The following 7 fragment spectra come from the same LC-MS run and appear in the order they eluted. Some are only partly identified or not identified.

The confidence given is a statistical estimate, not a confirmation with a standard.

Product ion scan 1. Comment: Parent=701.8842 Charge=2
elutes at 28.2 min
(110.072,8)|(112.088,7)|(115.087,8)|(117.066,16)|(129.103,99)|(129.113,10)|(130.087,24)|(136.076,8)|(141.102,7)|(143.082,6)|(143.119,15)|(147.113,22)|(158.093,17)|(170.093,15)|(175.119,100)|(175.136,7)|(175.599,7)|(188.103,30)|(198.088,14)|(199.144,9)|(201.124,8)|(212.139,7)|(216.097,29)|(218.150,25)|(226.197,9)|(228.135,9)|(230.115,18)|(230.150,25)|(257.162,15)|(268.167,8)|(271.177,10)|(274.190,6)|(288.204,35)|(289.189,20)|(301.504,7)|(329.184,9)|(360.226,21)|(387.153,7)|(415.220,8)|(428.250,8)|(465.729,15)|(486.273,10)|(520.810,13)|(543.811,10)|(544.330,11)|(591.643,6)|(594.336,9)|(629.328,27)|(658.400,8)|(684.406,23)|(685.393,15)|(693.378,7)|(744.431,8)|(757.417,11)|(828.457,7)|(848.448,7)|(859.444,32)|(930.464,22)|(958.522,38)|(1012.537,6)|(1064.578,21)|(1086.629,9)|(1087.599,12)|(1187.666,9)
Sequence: [Carbamidomethyl]-SATKVDAEAIAAAK
Match probability: 0.70
Competing matches: n/a
Neutral mass: 1401.754 Da
Identified fragments:
(110.072,8) <?>|(112.088,7) <?>|(115.087,8) <?>|(117.066,16) <a1>|(129.103,99) <y1-H2O>|(129.113,10) <?>|(130.087,24) <y1-NH3>|(136.076,8) <?>|(141.102,7) <?>|(143.082,6) <?>|(143.119,15) <?>|(147.113,22) <y1>|(158.093,17) <?>|(170.093,15) <?>|(175.119,100) <?>|(175.136,7) <?>|(175.599,7) <?>|(188.103,30) <a2>|(198.088,14) <b2-H2O>|(199.144,9) <?>|(201.124,8) <y2-NH3>|(212.139,7) <?>|(216.097,29) <b2>|(218.150,25) <y2>|(226.197,9) <?>|(228.135,9) <?>|(230.115,18) <?>|(230.150,25) <?>|(257.162,15) <?>|(268.167,8) <?>|(271.177,10) <y3-H2O>|(274.190,6) <?>|(288.204,35) <?>|(289.189,20) <y3>|(301.504,7) <?>|(329.184,9) <?>|(360.226,21) <y4>|(387.153,7) <int(DAEA)>|(415.220,8) <?>|(428.250,8) <?>|(465.729,15) <b9++>|(486.273,10) <?>|(520.810,13) <?>|(543.811,10) <y11++>|(544.330,11) <?>|(591.643,6) <?>|(594.336,9) <y12++>|(629.328,27) <?>|(658.400,8) <?>|(684.406,23) <?>|(685.393,15) <?>|(693.378,7) <precursor-NH3++>|(744.431,8) <y8>|(757.417,11) <?>|(828.457,7) <?>|(848.448,7) <?>|(859.444,32) <y9>|(930.464,22) <b9>|(958.522,38) <y10>|(1012.537,6) <?>|(1064.578,21) <?>|(1086.629,9) <y11>|(1087.599,12) <?>|(1187.666,9) <y12>

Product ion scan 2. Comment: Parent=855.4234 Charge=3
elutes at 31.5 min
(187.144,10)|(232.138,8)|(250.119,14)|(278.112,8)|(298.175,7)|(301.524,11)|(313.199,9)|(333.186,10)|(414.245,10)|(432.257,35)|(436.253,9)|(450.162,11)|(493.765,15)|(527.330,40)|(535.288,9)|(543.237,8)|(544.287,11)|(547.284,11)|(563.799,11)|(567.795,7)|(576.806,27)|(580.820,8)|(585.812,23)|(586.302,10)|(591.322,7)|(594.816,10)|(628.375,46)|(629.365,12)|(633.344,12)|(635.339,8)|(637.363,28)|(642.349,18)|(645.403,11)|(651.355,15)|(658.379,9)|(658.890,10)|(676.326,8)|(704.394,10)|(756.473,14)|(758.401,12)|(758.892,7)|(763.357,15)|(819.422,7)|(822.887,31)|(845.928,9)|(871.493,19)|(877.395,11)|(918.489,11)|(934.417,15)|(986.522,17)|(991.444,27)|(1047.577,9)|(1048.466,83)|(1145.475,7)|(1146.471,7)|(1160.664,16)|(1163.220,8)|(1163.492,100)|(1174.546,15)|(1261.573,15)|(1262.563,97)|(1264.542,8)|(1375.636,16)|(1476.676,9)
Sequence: unidentified
Neutral mass: 2563.248 Da

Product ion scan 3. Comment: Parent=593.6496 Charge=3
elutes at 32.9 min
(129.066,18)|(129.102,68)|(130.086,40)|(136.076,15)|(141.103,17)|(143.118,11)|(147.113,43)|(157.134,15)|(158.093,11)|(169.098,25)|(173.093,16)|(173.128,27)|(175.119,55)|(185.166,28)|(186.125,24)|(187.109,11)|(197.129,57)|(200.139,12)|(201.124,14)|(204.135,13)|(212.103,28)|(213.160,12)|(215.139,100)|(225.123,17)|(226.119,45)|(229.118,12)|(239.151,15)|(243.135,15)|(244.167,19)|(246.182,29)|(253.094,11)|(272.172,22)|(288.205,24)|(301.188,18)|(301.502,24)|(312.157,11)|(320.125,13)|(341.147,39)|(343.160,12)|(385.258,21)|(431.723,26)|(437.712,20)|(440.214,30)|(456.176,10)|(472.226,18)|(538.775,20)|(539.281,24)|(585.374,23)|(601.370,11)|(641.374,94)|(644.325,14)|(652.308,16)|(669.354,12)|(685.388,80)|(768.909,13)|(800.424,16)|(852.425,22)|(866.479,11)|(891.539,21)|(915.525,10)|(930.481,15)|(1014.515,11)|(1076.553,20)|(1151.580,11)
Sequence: ELSIK[Carbamidomethyl]HDVDPNEVVK
Match probability: 0.65
Competing matches: ELSIKH[Carbamidomethyl]DVDPNEVVK (0.05)
Localization is not certain.
Neutral mass: 1777.927 Da
Identified fragments (top candidate):
(129.066,18) <?>|(129.102,68) <y1-H2O>|(130.086,40) <y1-NH3>|(136.076,15) <?>|(141.103,17) <?>|(143.118,11) <?>|(147.113,43) <y1>|(157.134,15) <?>|(158.093,11) <?>|(169.098,25) <?>|(173.093,16) <?>|(173.128,27) <y3++>|(175.119,55) <?>|(185.166,28) <?>|(186.125,24) <?>|(187.109,11) <?>|(197.129,57) <?>|(200.139,12) <?>|(201.124,14) <?>|(204.135,13) <?>|(212.103,28) <?>|(213.160,12) <?>|(215.139,100) <a2>|(225.123,17) <b2-H2O>|(226.119,45) <?>|(229.118,12) <?>|(239.151,15) <?>|(243.135,15) <b2>|(244.167,19) <?>|(246.182,29) <y2>|(253.094,11) <?>|(272.172,22) <?>|(288.205,24) <?>|(301.188,18) <?>|(301.502,24) <?>|(312.157,11) <b3-H2O>|(320.125,13) <?>|(341.147,39) <int(PNE)>|(343.160,12) <int(NEV)>|(385.258,21) <?>|(431.723,26) <b7-H2O++>|(437.712,20) <?>|(440.214,30) <int(PNEV)>|(456.176,10) <int(DPNE)>|(472.226,18) <?>|(538.775,20) <b9-H2O++>|(539.281,24) <int(PNEVV)>|(585.374,23) <?>|(601.370,11) <?>|(641.374,94) <?>|(644.325,14) <b11-H2O++>|(652.308,16) <?>|(669.354,12) <?>|(685.388,80) <y6>|(768.909,13) <y13++>|(800.424,16) <y7>|(852.425,22) <?>|(866.479,11) <?>|(891.539,21) <?>|(915.525,10) <?>|(930.481,15) <?>|(1014.515,11) <y9>|(1076.553,20) <b9-H2O>|(1151.580,11) <y10>

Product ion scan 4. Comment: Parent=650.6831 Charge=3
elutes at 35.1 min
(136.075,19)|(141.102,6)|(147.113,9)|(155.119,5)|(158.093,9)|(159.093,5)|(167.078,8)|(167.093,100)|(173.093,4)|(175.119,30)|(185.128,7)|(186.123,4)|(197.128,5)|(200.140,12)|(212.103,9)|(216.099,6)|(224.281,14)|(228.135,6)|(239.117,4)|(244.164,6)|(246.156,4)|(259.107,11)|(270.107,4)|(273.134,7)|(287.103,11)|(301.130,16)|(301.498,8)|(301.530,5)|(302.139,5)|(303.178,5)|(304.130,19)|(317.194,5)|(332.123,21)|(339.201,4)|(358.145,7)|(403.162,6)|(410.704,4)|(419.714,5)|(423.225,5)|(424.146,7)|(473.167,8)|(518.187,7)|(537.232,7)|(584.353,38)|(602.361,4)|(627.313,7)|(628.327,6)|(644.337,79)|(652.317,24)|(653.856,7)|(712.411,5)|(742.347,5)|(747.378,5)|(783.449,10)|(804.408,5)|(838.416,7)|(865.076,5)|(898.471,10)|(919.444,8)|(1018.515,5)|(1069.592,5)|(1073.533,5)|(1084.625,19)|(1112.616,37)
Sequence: NLNVRPVFTAH[Carbamidomethyl]PTEAAR
Match probability: 0.40
Competing matches: n/a
Neutral mass: 1949.027 Da
Identified fragments:
(136.075,19) <?>|(141.102,6) <?>|(147.113,9) <?>|(155.119,5) <?>|(158.093,9) <y1-NH3>|(159.093,5) <?>|(167.078,8) <?>|(167.093,100) <?>|(173.093,4) <?>|(175.119,30) <y1>|(185.128,7) <?>|(186.123,4) <?>|(197.128,5) <?>|(200.140,12) <a2>|(212.103,9) <?>|(216.099,6) <?>|(224.281,14) <?>|(228.135,6) <b2>|(239.117,4) <?>|(244.164,6) <?>|(246.156,4) <y2>|(259.107,11) <?>|(270.107,4) <?>|(273.134,7) <?>|(287.103,11) <?>|(301.130,16) <?>|(301.498,8) <?>|(301.530,5) <?>|(302.139,5) <?>|(303.178,5) <?>|(304.130,19) <?>|(317.194,5) <y3>|(332.123,21) <?>|(339.201,4) <?>|(358.145,7) <?>|(403.162,6) <?>|(410.704,4) <y7-H2O++>|(419.714,5) <y7++>|(423.225,5) <?>|(424.146,7) <?>|(473.167,8) <?>|(518.187,7) <?>|(537.232,7) <?>|(584.353,38) <?>|(602.361,4) <?>|(627.313,7) <y6-NH3>|(628.327,6) <?>|(644.337,79) <y6>|(652.317,24) <?>|(653.856,7) <b11++>|(712.411,5) <?>|(742.347,5) <?>|(747.378,5) <?>|(783.449,10) <?>|(804.408,5) <?>|(838.416,7) <y7>|(865.076,5) <?>|(898.471,10) <?>|(919.444,8) <?>|(1018.515,5) <?>|(1069.592,5) <?>|(1073.533,5) <?>|(1084.625,19) <a10>|(1112.616,37) <b10>

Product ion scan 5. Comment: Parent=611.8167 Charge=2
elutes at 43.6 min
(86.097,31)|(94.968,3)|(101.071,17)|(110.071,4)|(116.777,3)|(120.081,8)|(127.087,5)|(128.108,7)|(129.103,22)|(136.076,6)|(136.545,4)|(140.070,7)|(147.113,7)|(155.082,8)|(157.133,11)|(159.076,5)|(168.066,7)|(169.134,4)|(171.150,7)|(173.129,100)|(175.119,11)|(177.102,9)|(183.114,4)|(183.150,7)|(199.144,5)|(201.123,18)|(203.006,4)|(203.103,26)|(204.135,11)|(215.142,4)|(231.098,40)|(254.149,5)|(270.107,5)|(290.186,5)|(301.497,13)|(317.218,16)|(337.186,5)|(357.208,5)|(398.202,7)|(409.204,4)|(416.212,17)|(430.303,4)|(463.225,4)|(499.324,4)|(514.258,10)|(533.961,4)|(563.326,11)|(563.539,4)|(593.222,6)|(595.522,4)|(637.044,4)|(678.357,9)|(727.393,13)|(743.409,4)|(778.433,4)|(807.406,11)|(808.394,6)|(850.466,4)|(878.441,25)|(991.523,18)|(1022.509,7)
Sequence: TELAEDQLFR picked at isotope +1
Match probability: 0.90
Competing matches: n/a
Neutral mass: 1221.619 Da (M+1 peak) | Order not shown by the fragments: T1-E2, Q7-F9
Identified fragments:
(86.097,31) <immonium L/I>|(94.968,3) <?>|(101.071,17) <immonium Q>|(110.071,4) <?>|(116.777,3) <?>|(120.081,8) <immonium F>|(127.087,5) <?>|(128.108,7) <?>|(129.103,22) <?>|(136.076,6) <?>|(136.545,4) <?>|(140.070,7) <?>|(147.113,7) <?>|(155.082,8) <?>|(157.133,11) <?>|(159.076,5) <?>|(168.066,7) <?>|(169.134,4) <?>|(171.150,7) <?>|(173.129,100) <?>|(175.119,11) <y1>|(177.102,9) <?>|(183.114,4) <?>|(183.150,7) <?>|(199.144,5) <?>|(201.123,18) <?>|(203.006,4) <?>|(203.103,26) <a2>|(204.135,11) <?>|(215.142,4) <?>|(231.098,40) <b2>|(254.149,5) <?>|(270.107,5) <?>|(290.186,5) <?>|(301.497,13) <?>|(317.218,16) <?>|(337.186,5) <?>|(357.208,5) <?>|(398.202,7) <?>|(409.204,4) <?>|(416.212,17) <?>|(430.303,4) <?>|(463.225,4) <?>|(499.324,4) <?>|(514.258,10) <?>|(533.961,4) <?>|(563.326,11) <y4>|(563.539,4) <?>|(593.222,6) <?>|(595.522,4) <?>|(637.044,4) <?>|(678.357,9) <y5>|(727.393,13) <?>|(743.409,4) <?>|(778.433,4) <?>|(807.406,11) <y6>|(808.394,6) <?>|(850.466,4) <?>|(878.441,25) <y7>|(991.523,18) <y8>|(1022.509,7) <?>

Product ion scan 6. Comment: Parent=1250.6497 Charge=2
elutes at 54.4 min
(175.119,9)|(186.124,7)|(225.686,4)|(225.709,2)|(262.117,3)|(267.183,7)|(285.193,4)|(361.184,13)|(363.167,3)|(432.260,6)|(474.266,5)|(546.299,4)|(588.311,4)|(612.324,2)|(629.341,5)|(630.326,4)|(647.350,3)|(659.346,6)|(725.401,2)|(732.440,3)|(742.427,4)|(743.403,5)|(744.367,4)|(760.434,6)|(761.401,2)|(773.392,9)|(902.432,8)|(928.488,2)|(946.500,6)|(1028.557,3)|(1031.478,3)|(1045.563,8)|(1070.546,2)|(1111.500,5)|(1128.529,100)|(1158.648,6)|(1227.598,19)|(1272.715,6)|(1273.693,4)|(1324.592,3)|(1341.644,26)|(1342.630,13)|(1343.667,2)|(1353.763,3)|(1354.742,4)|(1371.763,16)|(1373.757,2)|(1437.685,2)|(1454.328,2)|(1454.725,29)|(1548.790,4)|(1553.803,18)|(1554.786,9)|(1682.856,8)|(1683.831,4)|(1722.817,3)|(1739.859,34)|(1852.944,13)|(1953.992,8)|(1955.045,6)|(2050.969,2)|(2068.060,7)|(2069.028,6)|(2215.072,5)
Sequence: GKVFNTLGEVLNVPEENANIGER picked at isotope +1
Match probability: 0.99
Competing matches: n/a
Neutral mass: 2499.285 Da (M+1 peak) | Order not shown by the fragments: G1-K2, G8-E9, G21-E22
Identified fragments:
(175.119,9) <y1>|(186.124,7) <b2>|(225.686,4) <?>|(225.709,2) <?>|(262.117,3) <int(FN)>|(267.183,7) <b3-H2O>|(285.193,4) <b3>|(361.184,13) <y3>|(363.167,3) <int(FNT)>|(432.260,6) <b4>|(474.266,5) <y4>|(546.299,4) <b5>|(588.311,4) <y5>|(612.324,2) <?>|(629.341,5) <b6-H2O>|(630.326,4) <b6-NH3>|(647.350,3) <b6>|(659.346,6) <y6>|(725.401,2) <?>|(732.440,3) <a7>|(742.427,4) <b7-H2O>|(743.403,5) <b7-NH3>|(744.367,4) <?>|(760.434,6) <b7>|(761.401,2) <?>|(773.392,9) <y7>|(902.432,8) <y8>|(928.488,2) <b9-H2O>|(946.500,6) <b9>|(1028.557,3) <?>|(1031.478,3) <y9>|(1045.563,8) <b10>|(1070.546,2) <?>|(1111.500,5) <y10-NH3>|(1128.529,100) <y10>|(1158.648,6) <b11>|(1227.598,19) <y11>|(1272.715,6) <?>|(1273.693,4) <?>|(1324.592,3) <?>|(1341.644,26) <y12>|(1342.630,13) <?>|(1343.667,2) <?>|(1353.763,3) <b13-H2O>|(1354.742,4) <b13-NH3>|(1371.763,16) <b13>|(1373.757,2) <?>|(1437.685,2) <y13-NH3>|(1454.328,2) <?>|(1454.725,29) <y13>|(1548.790,4) <?>|(1553.803,18) <y14>|(1554.786,9) <?>|(1682.856,8) <?>|(1683.831,4) <?>|(1722.817,3) <y16-NH3>|(1739.859,34) <y16>|(1852.944,13) <y17>|(1953.992,8) <y18>|(1955.045,6) <?>|(2050.969,2) <?>|(2068.060,7) <?>|(2069.028,6) <?>|(2215.072,5) <?>

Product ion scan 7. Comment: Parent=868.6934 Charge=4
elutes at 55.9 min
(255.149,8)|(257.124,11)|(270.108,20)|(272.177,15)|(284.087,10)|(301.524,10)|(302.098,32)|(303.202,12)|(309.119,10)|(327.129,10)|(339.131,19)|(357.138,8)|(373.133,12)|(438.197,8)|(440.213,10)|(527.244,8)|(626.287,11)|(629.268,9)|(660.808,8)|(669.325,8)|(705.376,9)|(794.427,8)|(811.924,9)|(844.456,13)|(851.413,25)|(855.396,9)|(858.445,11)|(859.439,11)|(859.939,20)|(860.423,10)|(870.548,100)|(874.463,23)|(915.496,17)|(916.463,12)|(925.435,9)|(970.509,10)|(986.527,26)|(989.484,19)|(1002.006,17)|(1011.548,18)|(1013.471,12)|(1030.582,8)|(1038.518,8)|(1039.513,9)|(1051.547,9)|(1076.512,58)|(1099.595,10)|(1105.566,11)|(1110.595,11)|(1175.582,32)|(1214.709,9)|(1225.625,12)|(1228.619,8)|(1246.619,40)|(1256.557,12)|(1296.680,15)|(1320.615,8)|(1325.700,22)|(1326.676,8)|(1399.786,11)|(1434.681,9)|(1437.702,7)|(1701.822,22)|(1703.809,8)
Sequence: RTNPEAGETGWGLVTADEPM[Oxidation]RPGTTLESLAGLK picked at isotope +1
Match probability: 0.80
Competing matches: n/a
Neutral mass: 3470.744 Da (M+1 peak)
Identified fragments:
(255.149,8) <?>|(257.124,11) <?>|(270.108,20) <?>|(272.177,15) <?>|(284.087,10) <?>|(301.524,10) <?>|(302.098,32) <?>|(303.202,12) <?>|(309.119,10) <?>|(327.129,10) <?>|(339.131,19) <?>|(357.138,8) <?>|(373.133,12) <?>|(438.197,8) <?>|(440.213,10) <?>|(527.244,8) <?>|(626.287,11) <?>|(629.268,9) <?>|(660.808,8) <?>|(669.325,8) <b6>|(705.376,9) <?>|(794.427,8) <?>|(811.924,9) <?>|(844.456,13) <?>|(851.413,25) <?>|(855.396,9) <b8>|(858.445,11) <y16++>|(859.439,11) <?>|(859.939,20) <?>|(860.423,10) <?>|(870.548,100) <?>|(874.463,23) <?>|(915.496,17) <?>|(916.463,12) <?>|(925.435,9) <?>|(970.509,10) <?>|(986.527,26) <?>|(989.484,19) <?>|(1002.006,17) <y19++>|(1011.548,18) <?>|(1013.471,12) <b10>|(1030.582,8) <?>|(1038.518,8) <?>|(1039.513,9) <?>|(1051.547,9) <y20++>|(1076.512,58) <?>|(1099.595,10) <?>|(1105.566,11) <y32+++>|(1110.595,11) <?>|(1175.582,32) <?>|(1214.709,9) <?>|(1225.625,12) <?>|(1228.619,8) <?>|(1246.619,40) <?>|(1256.557,12) <b12>|(1296.680,15) <?>|(1320.615,8) <?>|(1325.700,22) <?>|(1326.676,8) <?>|(1399.786,11) <?>|(1434.681,9) <?>|(1437.702,7) <?>|(1701.822,22) <?>|(1703.809,8) <?>

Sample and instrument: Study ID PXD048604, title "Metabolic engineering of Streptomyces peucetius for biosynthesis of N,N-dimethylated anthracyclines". The sample material stems from Streptomyces peucetius subsp. caesius. Proteins were subjected to digestion with trypsin. Instrument = Q Exactive HF; fragmentation = HCD.